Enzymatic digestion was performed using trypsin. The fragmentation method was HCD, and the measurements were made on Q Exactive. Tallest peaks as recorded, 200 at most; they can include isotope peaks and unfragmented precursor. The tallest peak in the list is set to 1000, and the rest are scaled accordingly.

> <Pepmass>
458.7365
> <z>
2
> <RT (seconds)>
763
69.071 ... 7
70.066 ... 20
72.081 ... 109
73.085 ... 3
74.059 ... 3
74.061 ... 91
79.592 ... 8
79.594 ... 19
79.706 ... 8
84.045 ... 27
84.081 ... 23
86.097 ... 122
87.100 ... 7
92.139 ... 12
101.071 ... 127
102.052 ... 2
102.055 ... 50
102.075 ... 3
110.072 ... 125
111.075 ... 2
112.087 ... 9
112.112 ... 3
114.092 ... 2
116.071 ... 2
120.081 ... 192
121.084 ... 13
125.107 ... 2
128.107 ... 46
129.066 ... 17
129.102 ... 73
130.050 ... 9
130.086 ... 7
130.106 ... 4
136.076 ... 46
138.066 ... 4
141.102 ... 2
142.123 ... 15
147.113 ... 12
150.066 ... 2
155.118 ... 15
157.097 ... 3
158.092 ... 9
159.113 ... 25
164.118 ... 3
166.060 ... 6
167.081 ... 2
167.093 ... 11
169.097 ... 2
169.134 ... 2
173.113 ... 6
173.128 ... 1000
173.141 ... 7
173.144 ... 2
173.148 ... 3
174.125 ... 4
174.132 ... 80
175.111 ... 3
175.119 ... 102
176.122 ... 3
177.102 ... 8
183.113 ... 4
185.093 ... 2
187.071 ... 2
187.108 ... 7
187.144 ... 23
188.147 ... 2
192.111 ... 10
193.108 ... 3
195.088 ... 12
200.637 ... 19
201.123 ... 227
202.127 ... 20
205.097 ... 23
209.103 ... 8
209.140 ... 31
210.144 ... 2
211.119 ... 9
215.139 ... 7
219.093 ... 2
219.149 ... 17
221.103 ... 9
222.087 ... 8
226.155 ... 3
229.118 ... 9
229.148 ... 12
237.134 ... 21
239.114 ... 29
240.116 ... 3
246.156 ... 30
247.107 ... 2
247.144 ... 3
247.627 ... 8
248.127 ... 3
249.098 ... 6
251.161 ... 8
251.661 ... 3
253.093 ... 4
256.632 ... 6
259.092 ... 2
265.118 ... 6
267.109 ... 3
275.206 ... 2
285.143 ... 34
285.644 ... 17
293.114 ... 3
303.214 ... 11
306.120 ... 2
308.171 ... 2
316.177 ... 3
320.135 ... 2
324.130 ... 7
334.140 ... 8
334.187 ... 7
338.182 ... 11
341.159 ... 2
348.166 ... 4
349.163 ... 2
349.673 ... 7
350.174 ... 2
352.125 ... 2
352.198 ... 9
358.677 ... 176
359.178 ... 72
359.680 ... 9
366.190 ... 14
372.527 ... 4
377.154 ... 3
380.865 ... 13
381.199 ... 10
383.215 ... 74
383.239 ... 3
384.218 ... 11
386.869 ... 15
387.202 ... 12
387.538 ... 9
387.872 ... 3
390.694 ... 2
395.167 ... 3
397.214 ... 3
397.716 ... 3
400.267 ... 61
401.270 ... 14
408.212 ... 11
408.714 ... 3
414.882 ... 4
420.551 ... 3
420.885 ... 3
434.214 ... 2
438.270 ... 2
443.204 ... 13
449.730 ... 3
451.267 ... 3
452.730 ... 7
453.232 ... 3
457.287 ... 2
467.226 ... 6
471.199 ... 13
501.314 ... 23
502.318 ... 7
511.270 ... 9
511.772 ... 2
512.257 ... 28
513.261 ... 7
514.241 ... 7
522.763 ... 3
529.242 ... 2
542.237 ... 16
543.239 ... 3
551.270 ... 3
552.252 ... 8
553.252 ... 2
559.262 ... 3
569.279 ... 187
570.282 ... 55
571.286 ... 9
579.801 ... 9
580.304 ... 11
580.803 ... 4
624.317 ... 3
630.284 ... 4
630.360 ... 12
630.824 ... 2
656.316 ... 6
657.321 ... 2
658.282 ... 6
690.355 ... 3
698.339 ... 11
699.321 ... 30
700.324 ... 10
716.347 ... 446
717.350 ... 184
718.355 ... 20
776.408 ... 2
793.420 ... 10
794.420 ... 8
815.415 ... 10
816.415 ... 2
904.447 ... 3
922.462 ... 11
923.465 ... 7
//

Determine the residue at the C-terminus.
R = arginine.

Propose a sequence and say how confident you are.
TVFGEHAR
Assignment confidence: 99%

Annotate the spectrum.
72.081 Imm-V | 73.085 Imm-V isotope | 74.061 a1 | 84.045 Imm-E-H2O | 102.055 Imm-E | 110.072 Imm-H | 111.075 Imm-H isotope | 112.087 Imm-R-NH3 | 120.081 Imm-F | 121.084 Imm-F isotope | 158.092 y1-NH3 | 173.128 a2 | 175.119 y1 | 176.122 y1 isotope | 177.102 internal FG-CO | 183.113 b2-H2O | 187.071 internal GE | 201.123 b2 | 202.127 b2 isotope | 205.097 internal FG | 209.103 internal HA | 219.149 internal VF-CO | 239.114 internal EH-CO | 240.116 internal EH-CO isotope | 246.156 y2 | 247.144 internal VF | 247.627 y4-H2O++ | 248.127 y4-H2O++ isotope | 249.098 internal EH-H2O | 256.632 y4++ | 267.109 internal EH | 285.143 y5++ | 285.644 y5++ isotope | 306.120 internal GEH-H2O | 324.130 internal GEH | 334.140 internal FGE | 349.673 y6-H2O++ | 350.174 y6-H2O++ isotope | 358.677 y6++ | 359.178 y6++ isotope | 359.680 y6++ 2nd isotope | 366.190 y3-NH3 | 383.215 y3 | 384.218 y3 isotope | 387.202 b4-H2O | 395.167 internal GEHA | 408.212 y7++ | 408.714 y7++ isotope | 449.730 precursor-H2O++ | 471.199 internal FGEH | 512.257 y4 | 513.261 y4 isotope | 551.270 y5-H2O | 552.252 y5-NH3 | 553.252 y5-NH3 isotope | 569.279 y5 | 570.282 y5 isotope | 571.286 y5 2nd isotope | 698.339 y6-H2O | 699.321 y6-NH3 | 700.324 y6-NH3 isotope | 716.347 y6 | 717.350 y6 isotope | 718.355 y6 2nd isotope | 815.415 y7 | 816.415 y7 isotope

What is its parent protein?
3-oxoacyl-[acyl-carrier-protein] synthase 2 (Cthe_0932, A3DDY7, Acetivibrio thermocellus), residues 319 to 326.

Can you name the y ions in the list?
y1, y2, y3, y4, y5, y6 and y7.

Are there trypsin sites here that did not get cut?
Count: 0.

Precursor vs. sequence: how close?
Expected m/z 458.7354; deviation +2.4 ppm.